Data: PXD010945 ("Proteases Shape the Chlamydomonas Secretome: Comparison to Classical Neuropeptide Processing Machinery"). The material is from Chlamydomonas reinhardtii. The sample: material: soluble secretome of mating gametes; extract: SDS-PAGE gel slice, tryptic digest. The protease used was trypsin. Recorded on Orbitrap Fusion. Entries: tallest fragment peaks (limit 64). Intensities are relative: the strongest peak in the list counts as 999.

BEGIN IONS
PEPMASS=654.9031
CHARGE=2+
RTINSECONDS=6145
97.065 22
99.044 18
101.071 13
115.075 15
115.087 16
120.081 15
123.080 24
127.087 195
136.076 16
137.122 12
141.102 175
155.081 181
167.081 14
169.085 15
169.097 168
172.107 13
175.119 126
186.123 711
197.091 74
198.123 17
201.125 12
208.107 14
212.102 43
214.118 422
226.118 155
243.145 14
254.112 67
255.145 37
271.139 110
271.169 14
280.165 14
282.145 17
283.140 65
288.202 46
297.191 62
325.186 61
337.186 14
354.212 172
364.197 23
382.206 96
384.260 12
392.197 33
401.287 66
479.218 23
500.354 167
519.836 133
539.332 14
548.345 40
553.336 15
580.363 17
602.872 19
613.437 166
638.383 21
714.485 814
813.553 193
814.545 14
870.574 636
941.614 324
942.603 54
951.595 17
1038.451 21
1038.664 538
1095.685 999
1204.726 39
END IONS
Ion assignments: 127.087 -> int. GP-CO; 141.102 -> int. PA-CO; 155.081 -> int. GP; 169.097 -> int. PA; 175.119 -> y_1; 186.123 -> a_2; 197.091 -> b_2-NH3; 201.125 -> int. VT; 214.118 -> b_2; 226.118 -> int. GPA; 243.145 -> a_3; 254.112 -> b_3-NH3; 271.139 -> b_3; 283.140 -> int. GPAG; 288.202 -> y_2; 325.186 -> int. VGPA; 384.260 -> y_3-NH3; 401.287 -> y_3; 500.354 -> y_4; 519.836 -> y_10^2; 548.345 -> y_11^2; 613.437 -> y_5; 714.485 -> y_6; 813.553 -> y_7; 870.574 -> y_8; 941.614 -> y_9; 1038.664 -> y_10; 1095.685 -> y_11
Proposed peptide: NVGPAGVTIVIIR [almost certain]
Modified residues: none; Molecular formula: C59H105N17O16; Precursor error: -0.7 ppm; Residues the ladder does not order: N1-V2